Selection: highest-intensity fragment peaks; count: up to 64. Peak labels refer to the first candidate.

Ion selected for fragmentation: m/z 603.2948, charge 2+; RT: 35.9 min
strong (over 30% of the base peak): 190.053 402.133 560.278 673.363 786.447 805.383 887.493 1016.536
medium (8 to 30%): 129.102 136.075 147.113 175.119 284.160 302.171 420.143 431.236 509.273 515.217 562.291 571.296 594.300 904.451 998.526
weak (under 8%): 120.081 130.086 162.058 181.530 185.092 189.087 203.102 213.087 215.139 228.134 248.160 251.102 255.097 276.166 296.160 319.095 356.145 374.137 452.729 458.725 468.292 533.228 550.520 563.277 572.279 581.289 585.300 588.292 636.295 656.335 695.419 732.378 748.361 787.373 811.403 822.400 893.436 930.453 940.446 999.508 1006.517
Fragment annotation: 175.119 -> y1, 431.236 -> y3, 560.278 -> y4, 673.363 -> y5, 786.447 -> y6, 887.493 -> y7, 1016.536 -> y8, 190.053 -> b1, 319.095 -> b2, 420.143 -> b3, 533.228 -> b4, 656.335 -> y5-NH3, 998.526 -> y8-H2O, 999.508 -> y8-NH3, 255.097 -> b2-CH4SO, 356.145 -> b3-CH4SO, 402.133 -> b3-H2O, 515.217 -> b4-H2O, 162.058 -> a1, 571.296 -> parent-CH4SO²⁺, 215.139 -> int(TI)
Plausible peptides:
* [Acetyl]-M[Oxidation]ETILEQQR, 99%
Molecular formula: C49H84N14O19S
Calculated mass: 1204.5758 Da
Precursor error: -0.6 ppm
Matched intensity: 60%
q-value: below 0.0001
Source protein: Splicing factor 3A subunit 3 (SF3A3, Q12874)
Location: 1-9
Species: Homo sapiens
Neutral mass: 1204.575 Da
Residues whose order the peaks leave open: none
Probably co-isolated: STLVGHDTFTK, charge 2, m/z 603.31; its peaks: 147.113 -> y1, 189.087 -> b2, 248.160 -> y2, 302.171 -> b3, 748.361 -> y6, 805.383 -> y7, 904.451 -> y8

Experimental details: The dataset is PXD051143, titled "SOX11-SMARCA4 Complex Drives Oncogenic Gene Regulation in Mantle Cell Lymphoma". Organism(s): Homo sapiens. Sample conditions: strain: JVM2; material: nuclear protein extract; genotype: BioID2-SOX11 fusion; treatment: doxycycline 0.1 ug/mL and biotin 50 uM; time: 24 h; extract: streptavidin pull-down of biotinylated proteins. Proteins were subjected to digestion with trypsin. Acquisition: HCD on Orbitrap Fusion Lumos.